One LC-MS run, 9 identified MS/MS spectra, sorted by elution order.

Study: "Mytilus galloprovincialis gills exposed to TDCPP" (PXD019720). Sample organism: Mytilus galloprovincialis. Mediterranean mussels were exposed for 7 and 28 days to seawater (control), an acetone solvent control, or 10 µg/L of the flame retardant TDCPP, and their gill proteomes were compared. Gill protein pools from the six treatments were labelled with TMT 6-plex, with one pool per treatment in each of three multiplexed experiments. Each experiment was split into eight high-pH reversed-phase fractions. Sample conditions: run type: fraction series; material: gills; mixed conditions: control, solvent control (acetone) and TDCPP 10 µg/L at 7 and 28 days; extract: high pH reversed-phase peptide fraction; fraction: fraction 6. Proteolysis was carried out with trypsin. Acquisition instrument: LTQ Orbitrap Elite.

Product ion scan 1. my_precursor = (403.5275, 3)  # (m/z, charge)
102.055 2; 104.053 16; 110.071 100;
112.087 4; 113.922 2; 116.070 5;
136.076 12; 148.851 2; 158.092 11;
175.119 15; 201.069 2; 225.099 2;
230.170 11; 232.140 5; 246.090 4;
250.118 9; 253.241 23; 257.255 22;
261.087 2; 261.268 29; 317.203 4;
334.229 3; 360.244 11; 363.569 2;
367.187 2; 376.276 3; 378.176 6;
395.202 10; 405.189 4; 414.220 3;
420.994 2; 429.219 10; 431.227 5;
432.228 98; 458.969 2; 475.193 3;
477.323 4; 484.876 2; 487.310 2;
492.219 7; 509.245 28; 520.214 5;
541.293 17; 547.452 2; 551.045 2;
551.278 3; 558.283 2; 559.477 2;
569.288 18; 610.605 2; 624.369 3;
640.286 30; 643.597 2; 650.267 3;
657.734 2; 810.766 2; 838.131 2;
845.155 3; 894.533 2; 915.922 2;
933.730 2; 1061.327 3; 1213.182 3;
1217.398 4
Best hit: (tmt)-SDHMNYGR
Confidence: 0.99
Competing matches: none found
Mods: a TMT 6/10/11-plex tag on the N-terminus | Backbone bonds with an ion: 7 of 7 | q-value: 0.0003 | Species: Mytilus galloprovincialis
Annotation:
  104.053 Imm-M
  110.071 Imm-H
  112.087 Imm-R-NH3
  136.076 Imm-Y
  158.092 y1-NH3+
  175.119 y1+
  230.170 intact tag
  232.140 y2+
  246.090 int MN
  317.203 b1+
  378.176 y3-NH3+
  395.202 y3+
  414.220 b2-H2O+
  432.228 b2+
  492.219 y4-NH3+
  509.245 y4+
  541.293 a3+
  551.278 b3-H2O+
  569.288 b3+
  640.286 y5+

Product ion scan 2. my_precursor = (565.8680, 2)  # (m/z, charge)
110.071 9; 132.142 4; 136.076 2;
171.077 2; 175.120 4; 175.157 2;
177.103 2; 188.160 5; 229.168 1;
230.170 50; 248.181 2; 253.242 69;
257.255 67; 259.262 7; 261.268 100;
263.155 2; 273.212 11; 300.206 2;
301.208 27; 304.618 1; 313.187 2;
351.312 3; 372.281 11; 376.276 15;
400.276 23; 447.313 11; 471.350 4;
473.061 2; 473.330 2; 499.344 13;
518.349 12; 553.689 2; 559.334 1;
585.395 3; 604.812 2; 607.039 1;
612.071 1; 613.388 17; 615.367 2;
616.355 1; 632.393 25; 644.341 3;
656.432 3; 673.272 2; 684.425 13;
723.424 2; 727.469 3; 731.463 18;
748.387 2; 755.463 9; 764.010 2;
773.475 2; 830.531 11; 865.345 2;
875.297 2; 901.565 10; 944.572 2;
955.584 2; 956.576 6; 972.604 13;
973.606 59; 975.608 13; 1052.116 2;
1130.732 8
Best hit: (tmt)-AVVNAAK(tmt)
Confidence: 0.99
Competing matches: none found
Mods: a TMT 6/10/11-plex tag on the N-terminus and a TMT 6/10/11-plex tag on K7 | Backbone bonds with an ion: 6 of 6 | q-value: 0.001 | Species: Mytilus galloprovincialis
Annotation:
  230.170 intact tag
  273.212 a1+
  301.208 b1+
  313.187 int VVN
  372.281 a2+
  376.276 y1+
  400.276 b2+
  447.313 y2+
  471.350 a3+
  499.344 b3+
  518.349 y3+
  585.395 a4+
  613.388 b4+
  615.367 y4-NH3+
  632.393 y4+
  656.432 a5+
  684.425 b5+
  727.469 a6+
  731.463 y5+
  755.463 b6+
  830.531 y6+
  1130.732 p+

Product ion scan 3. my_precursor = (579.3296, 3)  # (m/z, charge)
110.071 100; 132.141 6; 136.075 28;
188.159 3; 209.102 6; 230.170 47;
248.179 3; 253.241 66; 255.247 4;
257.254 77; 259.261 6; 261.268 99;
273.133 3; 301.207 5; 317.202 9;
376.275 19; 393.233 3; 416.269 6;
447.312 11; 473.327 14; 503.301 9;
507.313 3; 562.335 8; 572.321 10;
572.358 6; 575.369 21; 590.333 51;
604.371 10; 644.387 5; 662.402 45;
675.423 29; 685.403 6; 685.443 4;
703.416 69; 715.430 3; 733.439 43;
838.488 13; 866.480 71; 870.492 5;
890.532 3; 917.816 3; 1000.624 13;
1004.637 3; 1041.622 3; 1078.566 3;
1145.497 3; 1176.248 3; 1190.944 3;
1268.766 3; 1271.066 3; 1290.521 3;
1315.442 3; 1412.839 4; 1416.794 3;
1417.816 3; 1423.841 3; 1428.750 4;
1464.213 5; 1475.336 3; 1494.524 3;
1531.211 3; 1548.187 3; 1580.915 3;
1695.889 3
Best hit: (tmt)-SVSSLYHASGAAK(tmt)
Confidence: 0.99
Competing matches: none found
Mods: a TMT 6/10/11-plex tag on the N-terminus and a TMT 6/10/11-plex tag on K13 | Backbone bonds with an ion: 11 of 12 | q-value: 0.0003 | Species: Mytilus galloprovincialis
Annotation:
  110.071 Imm-H
  136.075 Imm-Y
  209.102 int HA
  230.170 intact tag
  317.202 b1+
  376.275 y1+
  416.269 b2+
  447.312 y2+
  503.301 b3+
  562.335 a4+
  572.321 b4-H2O+
  575.369 y4+
  590.333 b4+
  644.387 y5-H2O+
  662.402 y5+
  675.423 a5+
  685.403 b5-H2O+
  703.416 b5+
  715.430 y6-H2O+
  733.439 y6+
  838.488 a6+
  866.480 b6+
  870.492 y7+

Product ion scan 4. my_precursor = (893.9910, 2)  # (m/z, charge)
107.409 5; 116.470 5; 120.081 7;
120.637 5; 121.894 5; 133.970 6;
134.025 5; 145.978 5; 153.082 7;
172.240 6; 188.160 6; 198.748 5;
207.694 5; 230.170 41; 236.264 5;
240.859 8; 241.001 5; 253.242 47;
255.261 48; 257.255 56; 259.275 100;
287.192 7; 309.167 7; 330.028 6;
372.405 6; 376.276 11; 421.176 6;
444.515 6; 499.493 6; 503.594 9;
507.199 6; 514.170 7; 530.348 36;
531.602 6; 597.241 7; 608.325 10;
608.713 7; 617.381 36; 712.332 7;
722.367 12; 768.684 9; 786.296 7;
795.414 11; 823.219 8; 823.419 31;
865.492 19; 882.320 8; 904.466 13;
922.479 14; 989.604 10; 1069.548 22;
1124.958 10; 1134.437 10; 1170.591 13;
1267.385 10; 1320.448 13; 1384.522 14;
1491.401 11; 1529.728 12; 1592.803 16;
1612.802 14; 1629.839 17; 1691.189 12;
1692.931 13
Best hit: (tmt)-GTYGNTVFTSPGK(tmt)
Confidence: 0.99
Competing matches: none found
Mods: a TMT 6/10/11-plex tag on the N-terminus and a TMT 6/10/11-plex tag on K13 | Backbone bonds with an ion: 9 of 12 | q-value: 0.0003
Annotation:
  120.081 Imm-F
  230.170 intact tag
  287.192 b1+
  376.276 y1+
  530.348 y3+
  608.325 b4+
  617.381 y4+
  722.367 b5+
  795.414 a6+
  823.419 b6+
  865.492 y6+
  904.466 b7-H2O+
  922.479 b7+
  1069.548 b8+
  1170.591 b9+

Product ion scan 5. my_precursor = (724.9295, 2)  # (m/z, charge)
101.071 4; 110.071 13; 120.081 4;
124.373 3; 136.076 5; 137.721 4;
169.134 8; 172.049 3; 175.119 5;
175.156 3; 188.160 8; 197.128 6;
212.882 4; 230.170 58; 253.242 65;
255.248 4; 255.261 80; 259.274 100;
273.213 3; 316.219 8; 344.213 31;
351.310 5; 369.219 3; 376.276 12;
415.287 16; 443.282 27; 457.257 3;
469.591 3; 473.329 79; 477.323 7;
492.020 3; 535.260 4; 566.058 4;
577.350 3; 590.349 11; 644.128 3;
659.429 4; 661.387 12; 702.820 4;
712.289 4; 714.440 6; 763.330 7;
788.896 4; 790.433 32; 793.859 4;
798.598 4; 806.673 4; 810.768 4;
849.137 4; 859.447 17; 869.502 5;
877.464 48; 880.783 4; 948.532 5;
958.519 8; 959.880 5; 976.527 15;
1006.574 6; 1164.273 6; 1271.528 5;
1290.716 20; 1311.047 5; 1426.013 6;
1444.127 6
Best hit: (tmt)-NVFAESVPK(tmt)
Confidence: 0.99
Competing matches: none found
Mods: a TMT 6/10/11-plex tag on the N-terminus and a TMT 6/10/11-plex tag on K9 | Backbone bonds with an ion: 8 of 8 | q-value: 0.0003 | Species: Mytilus galloprovincialis
Annotation:
  120.081 Imm-F
  230.170 intact tag
  316.219 a1+
  344.213 b1+
  376.276 y1+
  415.287 a2+
  443.282 b2+
  473.329 y2+
  590.349 b3+
  659.429 y4+
  661.387 b4+
  790.433 b5+
  859.447 b6-H2O+
  877.464 b6+
  948.532 a7+
  958.519 b7-H2O+
  976.527 b7+
  1006.574 y7+

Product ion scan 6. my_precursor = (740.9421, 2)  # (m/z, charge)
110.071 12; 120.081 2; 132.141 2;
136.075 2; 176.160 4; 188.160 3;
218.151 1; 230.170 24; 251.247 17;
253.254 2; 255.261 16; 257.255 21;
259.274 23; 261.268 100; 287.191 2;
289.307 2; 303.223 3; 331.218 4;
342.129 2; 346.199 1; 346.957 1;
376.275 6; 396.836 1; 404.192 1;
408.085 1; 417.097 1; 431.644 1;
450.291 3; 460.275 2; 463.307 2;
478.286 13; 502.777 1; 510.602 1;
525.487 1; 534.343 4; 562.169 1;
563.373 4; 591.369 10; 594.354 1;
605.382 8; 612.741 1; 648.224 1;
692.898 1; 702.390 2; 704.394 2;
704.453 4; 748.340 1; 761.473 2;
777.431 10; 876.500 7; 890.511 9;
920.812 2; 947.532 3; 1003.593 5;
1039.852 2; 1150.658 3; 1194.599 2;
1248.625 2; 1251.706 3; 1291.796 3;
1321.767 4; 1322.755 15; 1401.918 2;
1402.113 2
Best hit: (tmt)-TFIIGDAASK(tmt)
Confidence: 0.99
Competing matches: none found
Mods: a TMT 6/10/11-plex tag on the N-terminus and a TMT 6/10/11-plex tag on K10 | Backbone bonds with an ion: 9 of 9 | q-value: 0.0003
Annotation:
  120.081 Imm-F
  230.170 intact tag
  303.223 a1+
  331.218 b1+
  376.275 y1+
  450.291 a2+
  460.275 b2-H2O+
  463.307 y2+
  478.286 b2+
  534.343 y3+
  563.373 a3+
  591.369 b3+
  605.382 y4+
  702.390 y5-H2O+
  704.453 b4+
  761.473 b5+
  777.431 y6+
  876.500 b6+
  890.511 y7+
  947.532 b7+
  1003.593 y8+
  1150.658 y9+

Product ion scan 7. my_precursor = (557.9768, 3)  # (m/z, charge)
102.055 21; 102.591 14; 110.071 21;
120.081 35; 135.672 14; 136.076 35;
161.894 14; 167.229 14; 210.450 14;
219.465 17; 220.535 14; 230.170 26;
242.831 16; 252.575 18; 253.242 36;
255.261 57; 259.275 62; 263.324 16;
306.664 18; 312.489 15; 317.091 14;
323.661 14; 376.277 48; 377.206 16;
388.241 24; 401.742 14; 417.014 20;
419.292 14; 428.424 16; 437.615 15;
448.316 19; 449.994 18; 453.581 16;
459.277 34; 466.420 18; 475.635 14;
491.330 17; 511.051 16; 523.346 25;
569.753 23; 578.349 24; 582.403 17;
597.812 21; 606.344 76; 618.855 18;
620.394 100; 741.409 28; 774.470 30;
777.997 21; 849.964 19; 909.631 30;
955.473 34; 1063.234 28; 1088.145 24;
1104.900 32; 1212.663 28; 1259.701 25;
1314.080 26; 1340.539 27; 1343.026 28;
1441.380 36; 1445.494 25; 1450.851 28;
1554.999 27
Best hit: (tmt)-SAAFYEGPPFK(tmt)
Confidence: 0.99
Competing matches: none found
Mods: a TMT 6/10/11-plex tag on the N-terminus and a TMT 6/10/11-plex tag on K11 | Backbone bonds with an ion: 8 of 10 | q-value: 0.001 | Species: Mytilus galloprovincialis
Annotation:
  102.055 Imm-E
  120.081 Imm-F
  136.076 Imm-Y
  230.170 intact tag
  376.277 y1+
  388.241 b2+
  459.277 b3+
  523.346 y2+
  578.349 a4+
  606.344 b4+
  620.394 y3+
  774.470 y5+
  955.473 b7+

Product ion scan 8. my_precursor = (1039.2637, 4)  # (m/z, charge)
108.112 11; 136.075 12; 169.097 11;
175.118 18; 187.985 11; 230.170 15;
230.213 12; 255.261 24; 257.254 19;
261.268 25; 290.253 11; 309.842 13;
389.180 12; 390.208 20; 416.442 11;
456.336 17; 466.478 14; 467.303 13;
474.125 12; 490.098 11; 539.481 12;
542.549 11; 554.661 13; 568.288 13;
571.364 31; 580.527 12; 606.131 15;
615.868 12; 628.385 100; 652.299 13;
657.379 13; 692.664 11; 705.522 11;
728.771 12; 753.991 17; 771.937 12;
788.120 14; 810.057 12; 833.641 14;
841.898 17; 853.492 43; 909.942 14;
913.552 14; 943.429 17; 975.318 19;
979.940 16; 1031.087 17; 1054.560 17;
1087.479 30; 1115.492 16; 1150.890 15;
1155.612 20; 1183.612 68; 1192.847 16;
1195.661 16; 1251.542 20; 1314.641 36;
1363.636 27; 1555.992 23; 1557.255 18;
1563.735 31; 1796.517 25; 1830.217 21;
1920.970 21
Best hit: (tmt)-LLDGPQSNEMPAYGVADMK(tmt)DTVLYSGPGHFDQSR
Confidence: 0.90
Competing matches: none found
Mods: a TMT 6/10/11-plex tag on the N-terminus and a TMT 6/10/11-plex tag on K19 | Backbone bonds with an ion: 14 of 33 | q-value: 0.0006 | Species: Mytilus galloprovincialis
Annotation:
  136.075 Imm-Y
  175.118 y1+
  230.170 intact tag
  389.180 int PAYG
  390.208 y3+
  456.336 b2+
  571.364 b3+
  628.385 b4+
  652.299 y5+
  853.492 b6+
  943.429 y8+
  1054.560 b8+
  1087.479 y10+
  1155.612 a9+
  1183.612 b9+
  1314.641 b10+
  1363.636 y12+
  1563.735 y14+

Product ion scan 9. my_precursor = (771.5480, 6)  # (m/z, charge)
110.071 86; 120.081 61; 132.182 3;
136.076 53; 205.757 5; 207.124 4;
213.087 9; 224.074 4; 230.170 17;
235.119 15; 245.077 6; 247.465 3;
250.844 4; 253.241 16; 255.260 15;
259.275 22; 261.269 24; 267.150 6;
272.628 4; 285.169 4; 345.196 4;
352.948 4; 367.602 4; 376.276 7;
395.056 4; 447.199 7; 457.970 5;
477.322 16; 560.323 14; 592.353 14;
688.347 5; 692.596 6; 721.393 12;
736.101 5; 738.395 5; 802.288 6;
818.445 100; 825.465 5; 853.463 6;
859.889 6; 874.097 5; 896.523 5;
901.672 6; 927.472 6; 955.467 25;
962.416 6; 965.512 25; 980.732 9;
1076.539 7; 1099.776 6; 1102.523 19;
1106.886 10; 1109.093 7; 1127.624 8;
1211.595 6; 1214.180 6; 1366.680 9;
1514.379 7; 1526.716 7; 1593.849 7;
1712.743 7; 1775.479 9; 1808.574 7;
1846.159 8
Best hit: (tmt)-QTTHEEFHYQLDEYFFLPDPHQLIYTHFPEDTK(tmt)
Confidence: 0.90
Competing matches: none found
Mods: a TMT 6/10/11-plex tag on the N-terminus and a TMT 6/10/11-plex tag on K33 | Backbone bonds with an ion: 9 of 32 | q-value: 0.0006 | Species: Mytilus galloprovincialis
Annotation:
  110.071 Imm-H
  120.081 Imm-F
  136.076 Imm-Y
  207.124 int PH-CO
  213.087 int PD
  230.170 intact tag
  235.119 int PH
  245.077 int DE
  376.276 y1+
  447.199 int PDPH
  477.322 y2+
  560.323 b3+
  592.353 y3+
  721.393 y4+
  818.445 y5+
  927.472 a6+
  955.467 b6+
  965.512 y6+
  1366.680 y9+